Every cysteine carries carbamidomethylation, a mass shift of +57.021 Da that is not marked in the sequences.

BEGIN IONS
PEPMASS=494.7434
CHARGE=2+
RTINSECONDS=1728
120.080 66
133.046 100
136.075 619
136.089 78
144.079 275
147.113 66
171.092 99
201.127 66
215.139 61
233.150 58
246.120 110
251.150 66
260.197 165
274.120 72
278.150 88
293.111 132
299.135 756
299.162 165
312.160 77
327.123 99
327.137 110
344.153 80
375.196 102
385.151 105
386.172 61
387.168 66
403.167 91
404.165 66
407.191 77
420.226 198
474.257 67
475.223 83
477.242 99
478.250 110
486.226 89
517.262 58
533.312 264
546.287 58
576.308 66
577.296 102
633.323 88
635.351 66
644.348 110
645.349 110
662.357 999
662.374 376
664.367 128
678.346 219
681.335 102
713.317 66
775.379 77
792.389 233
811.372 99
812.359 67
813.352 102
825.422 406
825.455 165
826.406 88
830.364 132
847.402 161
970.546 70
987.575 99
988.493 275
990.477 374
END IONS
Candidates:
1. YYELCLK: very strong
Modified residues: only the fixed ones | Formula: C46H69N9O13S | Monoisotopic mass: 987.4736 Da | Precursor mass error: -1.3 ppm | Share of listed intensity explained: 40% | Backbone bonds with an ion: 6 of 6 | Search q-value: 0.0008 | Precursor neutral mass: 987.472 Da | Order not shown by the fragments: none
Interpreted peaks: 662.357 = y(5) | 299.135 = a(2) | 136.075 = Y immonium | 825.422 = y(6) | 533.312 = y(4) | 420.226 = y(3) | 260.197 = y(2) | 644.348 = y(5)-18 | 327.137 = b(2) | 403.167 = internal ELC | 486.226 = precursor-17^2 | 147.113 = y(1)

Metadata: The sample under study is from Schistosoma haematobium. First in-depth proteomic characterisation of Schistosoma haematobium extracts that interact with the host: adult excretory/secretory products, adult tegument, egg excretory/secretory products and soluble egg antigens. Adult ES, tegument and egg ES were fractionated by OFFGEL electrophoresis into 24 fractions per replicate, while soluble egg antigen samples were digested in solution; numbers of replicates differ between extracts. Sample conditions: strain: Egyptian strain. Protease for the digest: trypsin. The instrument was TripleTOF 5600.